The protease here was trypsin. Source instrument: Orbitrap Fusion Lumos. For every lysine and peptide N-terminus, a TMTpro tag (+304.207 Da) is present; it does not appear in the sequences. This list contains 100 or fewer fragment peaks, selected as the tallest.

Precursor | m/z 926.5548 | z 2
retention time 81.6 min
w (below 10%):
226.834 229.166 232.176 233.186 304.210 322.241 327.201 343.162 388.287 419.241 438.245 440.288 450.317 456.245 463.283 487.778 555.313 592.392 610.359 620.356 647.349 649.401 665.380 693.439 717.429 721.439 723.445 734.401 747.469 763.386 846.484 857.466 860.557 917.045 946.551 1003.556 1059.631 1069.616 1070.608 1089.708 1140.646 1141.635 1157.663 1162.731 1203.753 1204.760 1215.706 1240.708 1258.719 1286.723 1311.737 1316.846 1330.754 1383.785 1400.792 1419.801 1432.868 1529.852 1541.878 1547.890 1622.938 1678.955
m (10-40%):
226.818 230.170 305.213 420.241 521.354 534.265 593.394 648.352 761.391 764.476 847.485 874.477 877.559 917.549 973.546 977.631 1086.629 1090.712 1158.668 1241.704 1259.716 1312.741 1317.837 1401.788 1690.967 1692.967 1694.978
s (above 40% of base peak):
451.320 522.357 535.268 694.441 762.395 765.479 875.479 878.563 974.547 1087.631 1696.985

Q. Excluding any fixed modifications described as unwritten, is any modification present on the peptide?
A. None to report.

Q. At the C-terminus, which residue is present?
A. Lysine [K].

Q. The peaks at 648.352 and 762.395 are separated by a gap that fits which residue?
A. The two peaks differ by 114.043; this matches asparagine (N), residue mass 114.043.

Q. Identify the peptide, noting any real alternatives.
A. DDLNLVLATAAK
Certainty: confident, 99%
Lower-ranked matches: n/a

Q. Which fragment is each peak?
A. b(6) 974.547, b(5) 875.479, b(4) 762.395, y(6) 878.563, b(7) 1087.631, y(5) 765.479, b(2) 535.268, y(1) 451.320, y(2) 522.357, y(4) 694.441, b(8) 1158.668, y(3) 593.394, y(7) 977.631, b(3) 648.352, b(1) 420.241, parent-H2O++ 917.549, a(5) 847.485, b(9) 1259.716, y(8) 1090.712, b(10)-H2O 1312.741, tag ion 305.213, y(10) 1317.837, b(11) 1401.788, b(9)-H2O 1241.704, a(6) 946.551, y(9) 1204.760, a(4) 734.401, y(11) 1432.868, b(10) 1330.754, y(6)-H2O 860.557, y(5)-H2O 747.469, a(3) 620.356, b(7)-NH3 1070.608, a(7) 1059.631, internal DLNL 456.245, b(7)-H2O 1069.616, b(5)-H2O 857.466, b(8)-NH3 1141.635, b(11)-H2O 1383.785, internal NLV 327.201, internal LNLV 440.288, internal DLN 343.162

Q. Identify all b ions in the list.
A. b1, b2, b3, b4, b5, b6, b7, b8, b9, b10 and b11.

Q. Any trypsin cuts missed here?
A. Zero.